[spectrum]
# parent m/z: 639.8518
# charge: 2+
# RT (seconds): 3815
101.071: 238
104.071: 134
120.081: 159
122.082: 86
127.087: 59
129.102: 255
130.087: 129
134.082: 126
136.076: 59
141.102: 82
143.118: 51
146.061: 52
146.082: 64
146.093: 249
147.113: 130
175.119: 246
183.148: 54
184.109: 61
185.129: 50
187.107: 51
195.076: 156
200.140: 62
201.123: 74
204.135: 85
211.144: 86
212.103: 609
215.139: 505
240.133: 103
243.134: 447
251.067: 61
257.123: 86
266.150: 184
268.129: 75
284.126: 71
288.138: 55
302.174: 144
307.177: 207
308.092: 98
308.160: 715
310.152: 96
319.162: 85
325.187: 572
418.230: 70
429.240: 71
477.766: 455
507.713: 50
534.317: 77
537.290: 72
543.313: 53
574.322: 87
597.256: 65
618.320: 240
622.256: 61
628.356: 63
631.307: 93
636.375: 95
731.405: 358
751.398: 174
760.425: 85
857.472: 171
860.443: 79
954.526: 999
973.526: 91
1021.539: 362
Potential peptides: {"NPLPPSVGVVD(cam)K": "40%"}
Matched peaks: {"y1-H2O": 129.10, "y1-NH3": 130.09, "y1": 147.11, "int. PL-CO": 183.15, "a2": 184.11, "int. SV": 187.11, "b2-NH3": 195.08, "int. PL": 211.14, "b2": 212.10, "b3-H2O": 307.18, "b3-NH3": 308.16, "y2": 319.16, "b3": 325.19, "y3": 418.23, "y8++": 429.24, "y9++": 477.77, "y5": 574.32, "y7": 760.43, "y8": 857.47, "y9": 954.53}

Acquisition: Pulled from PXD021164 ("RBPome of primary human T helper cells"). In terms of species, the sample is from Homo sapiens. Sample details: material: CD4+ T helper cells (TH0 culture); treatment: UV crosslinking; extract: oligo-dT RNA interactome capture eluate, RNase treated. Peptides were produced with trypsin as the protease. Instrument: Q Exactive HF (fragmentation by HCD).